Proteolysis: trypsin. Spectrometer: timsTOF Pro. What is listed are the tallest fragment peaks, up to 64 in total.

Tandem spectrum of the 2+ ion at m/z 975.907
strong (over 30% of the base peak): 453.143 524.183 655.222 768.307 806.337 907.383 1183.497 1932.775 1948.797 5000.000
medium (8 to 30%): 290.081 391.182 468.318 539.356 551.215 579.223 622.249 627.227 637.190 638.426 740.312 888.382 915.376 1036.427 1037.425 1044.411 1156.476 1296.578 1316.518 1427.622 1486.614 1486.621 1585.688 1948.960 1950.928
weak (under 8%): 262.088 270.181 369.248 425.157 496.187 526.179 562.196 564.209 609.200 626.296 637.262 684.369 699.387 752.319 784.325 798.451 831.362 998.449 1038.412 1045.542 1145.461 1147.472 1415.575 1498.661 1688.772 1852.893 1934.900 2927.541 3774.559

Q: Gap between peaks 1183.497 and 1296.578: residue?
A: Gap of 113.081 observed, consistent with residue mass 113.084 for leucine or isoleucine (L/I).

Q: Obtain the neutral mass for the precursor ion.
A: 1949.799 Da, calculated as (m/z − 1.00728) × 2.

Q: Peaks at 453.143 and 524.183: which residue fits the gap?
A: The observed gap, 71.040, agrees with the residue mass of alanine (A), 71.037.

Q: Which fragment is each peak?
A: 262.088 is a2+ | 290.081 is b2+ | 391.182 is y3+ | 453.143 is b3+ | 496.187 is a4+ | 524.183 is b4+ | 551.215 is y4+ | 622.249 is y5+ | 627.227 is a5+ | 655.222 is b5+ | 740.312 is a6+ | 768.307 is b6+ | 806.337 is y7+ | 831.362 is y14++ | 907.383 is y8+ | 915.376 is b7+ | 1036.427 is y9+ | 1037.425 is y9+ isotope | 1044.411 is b8+ | 1145.461 is b9+ | 1183.497 is y10+ | 1296.578 is y11+ | 1427.622 is y12+ | 1498.661 is y13+

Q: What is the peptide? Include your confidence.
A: C[Carbamidomethyl]EYAMIFETPSAC[Carbamidomethyl]DEK - firm

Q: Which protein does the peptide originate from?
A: Glucosidase 2 subunit beta (VCS650_LOCUS18205, A0A814LIS5, Adineta steineri), residues 706 to 721; the same sequence is also encoded elsewhere (other genes: 5).

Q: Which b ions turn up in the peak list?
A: b2, b3, b4, b5, b6, b7, b8 and b9.

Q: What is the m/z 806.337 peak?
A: Ion: y7+. m/z: 806.337. Corresponds to the last 7 residues (PSACDEK), charge 1+.

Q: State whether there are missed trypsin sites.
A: None were missed.